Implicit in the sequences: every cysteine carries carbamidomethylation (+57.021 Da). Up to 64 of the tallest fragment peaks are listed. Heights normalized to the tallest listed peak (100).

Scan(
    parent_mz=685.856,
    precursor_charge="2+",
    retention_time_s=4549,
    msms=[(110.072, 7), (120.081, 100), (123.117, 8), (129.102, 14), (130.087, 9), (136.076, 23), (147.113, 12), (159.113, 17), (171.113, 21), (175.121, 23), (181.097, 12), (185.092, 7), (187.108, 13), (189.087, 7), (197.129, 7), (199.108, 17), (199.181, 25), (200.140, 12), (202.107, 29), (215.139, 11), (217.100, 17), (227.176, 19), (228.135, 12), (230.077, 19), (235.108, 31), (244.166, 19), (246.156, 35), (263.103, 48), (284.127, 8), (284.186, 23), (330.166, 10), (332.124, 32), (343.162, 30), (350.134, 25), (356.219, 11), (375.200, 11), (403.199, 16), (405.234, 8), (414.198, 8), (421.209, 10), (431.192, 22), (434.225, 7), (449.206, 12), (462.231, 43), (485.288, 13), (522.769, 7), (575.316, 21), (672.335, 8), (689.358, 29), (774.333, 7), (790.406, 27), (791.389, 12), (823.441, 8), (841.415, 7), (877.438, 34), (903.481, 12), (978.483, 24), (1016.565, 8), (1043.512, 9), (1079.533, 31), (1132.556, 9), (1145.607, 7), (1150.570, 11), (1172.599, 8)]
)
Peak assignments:
147.11,y1 +K
823.44,y7
1172.60,y10 +YSV
199.11,b2 +PT
449.21,b4 +YS
129.10,y1-H2O
130.09,y1-NH3
575.32,y5-H2O
181.10,b2-H2O
431.19,b4-H2O
171.11,a2
421.21,a4
120.08,Imm-F
136.08,Imm-Y
Call: PTYSVMVFDAIK (prob. 65%)
Neutral mass: 1369.697 Da

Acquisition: The sample is from Ectocarpus siliculosus. Conditions of this sample: strain: Ec32; material: histones from isolated nuclei; extract: acid-extracted histones, SDS-PAGE gel band, protease digest. Proteins were digested with trypsin. The fragmentation method was HCD, and the measurements were made on Q Exactive HF-X.